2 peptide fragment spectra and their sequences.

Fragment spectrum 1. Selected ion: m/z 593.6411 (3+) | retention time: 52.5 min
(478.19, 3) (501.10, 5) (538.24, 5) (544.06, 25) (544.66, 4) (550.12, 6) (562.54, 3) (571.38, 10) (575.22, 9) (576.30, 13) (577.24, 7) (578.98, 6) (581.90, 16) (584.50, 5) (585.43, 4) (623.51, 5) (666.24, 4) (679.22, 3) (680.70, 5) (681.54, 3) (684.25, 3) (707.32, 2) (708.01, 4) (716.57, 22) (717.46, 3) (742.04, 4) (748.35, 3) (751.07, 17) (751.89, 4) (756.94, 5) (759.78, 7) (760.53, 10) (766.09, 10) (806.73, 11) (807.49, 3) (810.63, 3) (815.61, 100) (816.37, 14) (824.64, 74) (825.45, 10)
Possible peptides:
1. TFTVTEKPEVIDASEL, probability 99%
Mods: none; Monoisotopic mass: 1777.8986 Da; Backbone bonds with an ion: 4 of 15
Interpreted peaks:
679.22	b6
716.57	b13^2
751.07	b14-H2O^2
766.09	y14^2
815.61	b15-H2O^2
824.64	b15^2

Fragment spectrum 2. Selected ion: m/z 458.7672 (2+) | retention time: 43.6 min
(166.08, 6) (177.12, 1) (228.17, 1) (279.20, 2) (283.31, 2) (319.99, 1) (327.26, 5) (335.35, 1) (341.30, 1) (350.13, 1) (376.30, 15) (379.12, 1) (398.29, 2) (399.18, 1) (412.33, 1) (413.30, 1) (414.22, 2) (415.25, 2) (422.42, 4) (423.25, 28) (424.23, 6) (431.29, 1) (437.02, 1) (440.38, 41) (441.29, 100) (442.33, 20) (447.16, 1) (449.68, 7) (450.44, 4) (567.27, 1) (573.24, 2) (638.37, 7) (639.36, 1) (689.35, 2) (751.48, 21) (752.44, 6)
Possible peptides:
1. ARPELALF, probability 99%
Mods: none; Monoisotopic mass: 915.5178 Da; Backbone bonds with an ion: 4 of 7
Interpreted peaks:
166.08	y1
279.20	y2
376.30	b7^2
423.25	y7^2
449.68	precursor-H2O^2
638.37	b6
639.36	b6+i
689.35	y6
751.48	b7
752.44	b7+i

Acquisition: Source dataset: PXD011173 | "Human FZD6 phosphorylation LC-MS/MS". The analysed material came from Homo sapiens. The study examines phosphorylation of the WNT receptor FZD6 in human cells. HEK293 cells overexpressing FZD6-GFP were treated for 30 min with control, WNT-3A or WNT-5A conditioned medium, FZD6 was pulled down and phosphopeptides were analysed by LC-MS/MS. Anti-GFP pull-down of FZD6-GFP, reduction/alkylation, trypsin digestion, TiO2 phosphopeptide enrichment; nanoAcquity UPLC BEH130 C18, LTQ-Orbitrap Velos, positive mode, top-20 data-dependent CID. Experimental condition: strain: HEK293; material: cells; genotype: overexpression of FZD6-GFP; treatment: control conditioned medium (no WNT); time: 30 min; medium: DMEM with L cell conditioned medium 1:4; extract: anti-GFP pull-down, TiO2 phosphopeptide enrichment. Protease for the digest: trypsin. Precursors were fragmented using CID; instrument: LTQ Orbitrap Velos. MS2 resolution: low (0.5 m/z tolerance).